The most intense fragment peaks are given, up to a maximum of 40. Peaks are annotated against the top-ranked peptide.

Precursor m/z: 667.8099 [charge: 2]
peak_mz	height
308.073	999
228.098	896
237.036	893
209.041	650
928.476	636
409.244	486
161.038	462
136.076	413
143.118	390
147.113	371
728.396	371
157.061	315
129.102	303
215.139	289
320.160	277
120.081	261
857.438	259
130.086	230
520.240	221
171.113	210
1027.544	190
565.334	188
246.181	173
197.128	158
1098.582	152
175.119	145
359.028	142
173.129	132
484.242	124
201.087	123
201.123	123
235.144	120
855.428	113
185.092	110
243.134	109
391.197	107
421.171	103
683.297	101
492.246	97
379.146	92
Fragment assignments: y(1)-H2O 129.102 | y(1)-NH3 130.086 | imm(Y) 136.076 | internal AV-CO 143.118 | y(1) 147.113 | internal AV 171.113 | internal AE 201.087 | a(2) 209.041 | b(2) 237.036 | y(2) 246.181 | b(3) 308.073 | internal YGV 320.160 | y(3) 409.244 | internal AEYG 421.171 | y(5) 565.334 | y(6) 728.396 | y(7) 857.438 | y(8) 928.476 | y(9) 1027.544 | y(10) 1098.582
Leading candidate: SC[Methylthio]AVAEYGVYVK (prob. 0.99)
Modifications: methylthio (MMTS) blocking on C2
Elemental formula: C59H91N13O18S2
Explained intensity: 64%
Bond coverage: 9 of 11
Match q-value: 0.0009
Order not fixed by the main ion series: S1-C2, G8-V9

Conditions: Species listed for the study: Caenorhabditis elegans and Homo sapiens. Protein digestion was performed with trypsin. How were the ions fragmented? By HCD.